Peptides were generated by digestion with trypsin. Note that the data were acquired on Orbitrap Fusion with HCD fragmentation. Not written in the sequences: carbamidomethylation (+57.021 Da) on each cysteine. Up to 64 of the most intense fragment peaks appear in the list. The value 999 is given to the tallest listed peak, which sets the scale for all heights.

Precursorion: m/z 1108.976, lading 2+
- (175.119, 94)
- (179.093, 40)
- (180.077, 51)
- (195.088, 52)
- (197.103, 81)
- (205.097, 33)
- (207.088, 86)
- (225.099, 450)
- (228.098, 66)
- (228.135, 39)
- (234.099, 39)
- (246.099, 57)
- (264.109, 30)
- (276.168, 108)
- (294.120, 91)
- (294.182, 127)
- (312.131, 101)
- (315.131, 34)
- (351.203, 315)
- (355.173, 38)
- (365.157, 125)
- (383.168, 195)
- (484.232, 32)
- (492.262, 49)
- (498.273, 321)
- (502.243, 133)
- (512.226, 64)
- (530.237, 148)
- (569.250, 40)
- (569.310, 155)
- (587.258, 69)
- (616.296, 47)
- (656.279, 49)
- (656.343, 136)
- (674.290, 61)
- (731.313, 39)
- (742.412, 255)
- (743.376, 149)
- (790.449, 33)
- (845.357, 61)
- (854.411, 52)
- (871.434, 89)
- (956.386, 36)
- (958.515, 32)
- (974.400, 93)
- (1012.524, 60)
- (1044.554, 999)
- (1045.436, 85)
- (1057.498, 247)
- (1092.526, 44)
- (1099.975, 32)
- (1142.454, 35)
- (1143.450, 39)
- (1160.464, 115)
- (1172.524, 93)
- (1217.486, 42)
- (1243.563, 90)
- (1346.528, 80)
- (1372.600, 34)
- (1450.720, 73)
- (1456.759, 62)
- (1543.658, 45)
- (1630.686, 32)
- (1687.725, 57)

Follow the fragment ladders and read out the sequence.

The precursor at m/z 1108.976, charge 2+, has a neutral mass of 2215.937 Da.

y series, read from the C-terminus, starting from water plus a proton (19.018):
y2 294.182: +275.164 = possibly F + K (order not shown)
y3 351.203: +57.021 = G
y4 498.273: +147.070 = F
y5 569.310: +71.037 = A
y6 656.343: +87.033 = S
y7 743.376: +87.033 = S
y8 871.434: +128.058 = Q
y? 1057.498: +186.064 = possibly W, or A + D, or E + G (order not shown)
y? 1172.524: +115.026 = tentatively D
y? 1243.563: +71.039 = A
y? 1372.600: +129.037 = E
y? 1543.658: +171.058 = possibly G + N (order not shown)
y? 1687.725: +144.067 = possibly G + S (order not shown)
From the end of the y ladder to the whole peptide (MH+): 529.22 = unidentified residues

b-ion series, N-terminus onward, starting at 1.007 (a proton):
b2 225.099: +224.092 = possibly H + S (order not shown)
b3 312.131: +87.032 = S
b4 383.168: +71.037 = A
b5 530.237: +147.069 = F
b6 587.258: +57.021 = G
b7 674.290: +87.032 = S
b8 731.313: +57.023 = G
b9 845.357: +114.044 = N
b10 974.400: +129.043 = E
b11 1045.436: +71.036 = A
b12 1160.464: +115.028 = tentatively D
b13 1217.486: +57.022 = G
b14 1346.528: +129.042 = E

What the steps support is <gap 224.092>SAFGSGNEA<gap 115.028>GEQSSAFG<gap 275.164>; they leave the rest open.

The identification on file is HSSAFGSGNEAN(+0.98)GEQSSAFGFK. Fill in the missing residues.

HS weighs 224.091, for the gap of 224.092.
N(+0.98) weighs 115.027, for the gap of 115.028.
FK weighs 275.163, for the gap of 275.164.
The whole peptide comes to 2215.941 Da, against 2215.937 measured.

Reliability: 0.99
Peak labels:
- 225.099: b2
- 498.273: y4
- 351.203: y3
- 1057.498: y10
- 383.168: b4
- 569.310: y5
- 743.376: y7
- 530.237: b5
- 656.343: y6
- 502.243: a5
- 294.182: y2
- 365.157: b4-H2O
- 1160.464: b12
- 312.131: b3
- 1172.524: y11
- 974.400: b10
- 294.120: b3-H2O
- 1243.563: y12
- 871.434: y8
- 207.088: b2-H2O
- 1045.436: b11
- 197.103: a2
- 1346.528: b14
- 587.258: b6
- 512.226: b5-H2O
- 674.290: b7
- 845.357: b9
- 1687.725: y17
- 854.411: y8-NH3
- 656.279: b7-H2O
- 1543.658: y15
- 1217.486: b13
- 569.250: b6-H2O
- 1143.450: b12-H2O isotope
- 731.313: b8
- 355.173: a4
- 956.386: b10-H2O
- 1142.454: b12-H2O
- 1372.600: y13
- 315.131: internal NEA
- 205.097: internal FG
- 1099.975: p-H2O++